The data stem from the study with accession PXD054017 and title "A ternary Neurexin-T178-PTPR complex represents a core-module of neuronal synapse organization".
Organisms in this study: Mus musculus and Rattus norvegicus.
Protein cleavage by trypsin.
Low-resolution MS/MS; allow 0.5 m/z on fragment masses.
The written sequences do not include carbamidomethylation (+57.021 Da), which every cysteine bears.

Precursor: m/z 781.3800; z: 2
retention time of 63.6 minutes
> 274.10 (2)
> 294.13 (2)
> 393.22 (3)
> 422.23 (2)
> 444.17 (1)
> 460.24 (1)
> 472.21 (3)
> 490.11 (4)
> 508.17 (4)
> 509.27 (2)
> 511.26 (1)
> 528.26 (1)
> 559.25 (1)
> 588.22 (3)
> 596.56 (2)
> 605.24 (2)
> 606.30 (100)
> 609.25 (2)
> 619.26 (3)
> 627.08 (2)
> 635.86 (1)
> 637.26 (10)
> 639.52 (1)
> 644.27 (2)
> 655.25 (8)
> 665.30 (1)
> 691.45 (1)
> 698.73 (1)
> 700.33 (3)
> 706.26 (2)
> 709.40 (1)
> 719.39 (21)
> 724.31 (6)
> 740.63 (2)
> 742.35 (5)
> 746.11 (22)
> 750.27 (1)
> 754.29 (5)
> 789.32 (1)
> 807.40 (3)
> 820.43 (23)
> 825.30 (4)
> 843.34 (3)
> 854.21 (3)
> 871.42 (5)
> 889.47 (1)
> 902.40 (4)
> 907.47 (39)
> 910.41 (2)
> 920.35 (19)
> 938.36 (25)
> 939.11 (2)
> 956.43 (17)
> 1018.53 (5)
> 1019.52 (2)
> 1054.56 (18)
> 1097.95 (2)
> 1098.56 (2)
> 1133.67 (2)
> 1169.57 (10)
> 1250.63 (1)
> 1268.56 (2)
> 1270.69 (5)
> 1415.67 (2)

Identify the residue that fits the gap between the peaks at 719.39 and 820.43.
Observed difference: 101.04. Matching residue: threonine (T). Residue mass: 101.05.

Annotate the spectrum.
294.13: y2 | 393.22: b4 | 422.23: y4 | 490.11: b5-18 | 508.17: b5 | 509.27: y5 | 588.22: y6-18 | 606.30: y6 | 637.26: b6-18 | 655.25: b6 | 700.33: y13-18^2+ | 719.39: y7 | 724.31: b7-18 | 742.35: b7 | 820.43: y8 | 825.30: b8-18 | 843.34: b8 | 907.47: y9 | 938.36: b9-18 | 956.43: b9 | 1054.56: y10 | 1169.57: y11 | 1268.56: b13 | 1270.69: y12 | 1415.67: b14

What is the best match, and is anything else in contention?
GSFTDFSTLPSGAFK (prob. 99%)

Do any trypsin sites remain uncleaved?
No, none.